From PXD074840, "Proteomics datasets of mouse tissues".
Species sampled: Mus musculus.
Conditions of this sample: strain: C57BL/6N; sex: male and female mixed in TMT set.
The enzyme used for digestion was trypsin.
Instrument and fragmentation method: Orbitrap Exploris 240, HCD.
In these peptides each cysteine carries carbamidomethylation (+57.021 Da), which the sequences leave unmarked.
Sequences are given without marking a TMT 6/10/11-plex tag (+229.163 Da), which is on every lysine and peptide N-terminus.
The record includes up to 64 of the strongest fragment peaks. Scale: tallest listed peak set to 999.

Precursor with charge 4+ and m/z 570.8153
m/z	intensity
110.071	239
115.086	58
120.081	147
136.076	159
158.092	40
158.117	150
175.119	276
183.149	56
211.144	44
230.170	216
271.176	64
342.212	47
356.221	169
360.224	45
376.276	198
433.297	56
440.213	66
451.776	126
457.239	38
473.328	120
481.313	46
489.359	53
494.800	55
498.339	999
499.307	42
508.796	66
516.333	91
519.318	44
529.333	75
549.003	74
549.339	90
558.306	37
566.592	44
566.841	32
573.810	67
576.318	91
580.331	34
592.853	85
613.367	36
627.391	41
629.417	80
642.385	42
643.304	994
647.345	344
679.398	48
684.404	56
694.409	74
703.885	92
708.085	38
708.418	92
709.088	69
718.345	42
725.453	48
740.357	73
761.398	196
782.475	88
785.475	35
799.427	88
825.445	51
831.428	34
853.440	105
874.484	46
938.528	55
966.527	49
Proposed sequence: ASSTANLIFEDCRIPK
Chance of being right: 99%
Bonds covered: 7 of 15
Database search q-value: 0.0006
Source protein: Short-chain specific acyl-CoA dehydrogenase, mitochondrial (Acads, Q07417)
Observed mass: 2279.232 Da
Order not shown by the fragments: A1-T4, A5-N6, I8-F9, E10-D11, C12-I14
Assignments:
110.071	239	unknown
115.086	58	unknown
120.081	147	imm(F)
136.076	159	unknown
158.092	40	unknown
158.117	150	unknown
175.119	276	unknown
183.149	56	unknown
211.144	44	unknown
230.170	216	tag ion
271.176	64	unknown
342.212	47	unknown
356.221	169	unknown
360.224	45	unknown
376.276	198	y1
433.297	56	unknown
440.213	66	unknown
451.776	126	y5^2
457.239	38	unknown
473.328	120	y2
481.313	46	unknown
489.359	53	unknown
494.800	55	unknown
498.339	999	unknown
499.307	42	unknown
508.796	66	unknown
516.333	91	unknown
519.318	44	unknown
529.333	75	unknown
549.003	74	unknown
549.339	90	unknown
558.306	37	b4-H2O
566.592	44	unknown
566.841	32	unknown
573.810	67	y7^2
576.318	91	b4
580.331	34	unknown
592.853	85	unknown
613.367	36	unknown
627.391	41	unknown
629.417	80	unknown
642.385	42	unknown
643.304	994	unknown
647.345	344	unknown
679.398	48	unknown
684.404	56	unknown
694.409	74	unknown
703.885	92	y9^2
708.085	38	unknown
708.418	92	unknown
709.088	69	unknown
718.345	42	unknown
725.453	48	unknown
740.357	73	unknown
761.398	196	b6
782.475	88	unknown
785.475	35	unknown
799.427	88	unknown
825.445	51	unknown
831.428	34	unknown
853.440	105	unknown
874.484	46	b7
938.528	55	unknown
966.527	49	unknown